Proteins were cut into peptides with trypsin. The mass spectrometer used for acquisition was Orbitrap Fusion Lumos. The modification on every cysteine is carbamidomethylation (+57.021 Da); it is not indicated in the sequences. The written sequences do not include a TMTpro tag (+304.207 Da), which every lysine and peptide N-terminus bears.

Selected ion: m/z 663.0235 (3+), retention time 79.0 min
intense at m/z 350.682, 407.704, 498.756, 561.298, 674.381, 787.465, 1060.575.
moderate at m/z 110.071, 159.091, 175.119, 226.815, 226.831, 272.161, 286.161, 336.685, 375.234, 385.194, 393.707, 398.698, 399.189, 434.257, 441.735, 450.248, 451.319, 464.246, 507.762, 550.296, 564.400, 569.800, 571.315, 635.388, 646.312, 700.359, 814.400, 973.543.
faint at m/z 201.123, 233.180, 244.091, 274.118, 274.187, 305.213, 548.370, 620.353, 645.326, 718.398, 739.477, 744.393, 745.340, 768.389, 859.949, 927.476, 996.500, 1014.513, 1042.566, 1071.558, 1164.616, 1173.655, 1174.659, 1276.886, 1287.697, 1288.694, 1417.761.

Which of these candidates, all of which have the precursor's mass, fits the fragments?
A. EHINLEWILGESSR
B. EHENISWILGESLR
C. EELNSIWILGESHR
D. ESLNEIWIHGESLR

B. Matches among the b and y ions: 4 for A, 20 for B, 2 for C and 4 for D.

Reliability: very strong
Peak annotations:
* 110.071 = imm. H
* 159.091 = imm. W
* 175.119 = y1
* 201.123 = int(IS)
* 244.091 = int(EN)
* 274.118 = int(SW)
* 286.161 = b2++
* 305.213 = intact tag
* 350.682 = b3++
* 375.234 = y3
* 398.698 = b4-H2O++
* 399.189 = b4-NH3++
* 407.704 = b4++
* 434.257 = b1
* 464.246 = b5++
* 498.756 = b6-H2O++
* 507.762 = b6++
* 561.298 = y5
* 571.315 = b2
* 674.381 = y6
* 700.359 = b3
* 787.465 = y7
* 814.400 = b4
* 927.476 = b5
* 973.543 = y8
* 996.500 = b6-H2O
* 1014.513 = b6
* 1042.566 = y9-H2O
* 1060.575 = y9
* 1173.655 = y10
* 1174.659 = y10 isotope
* 1287.697 = y11
* 1288.694 = y11 isotope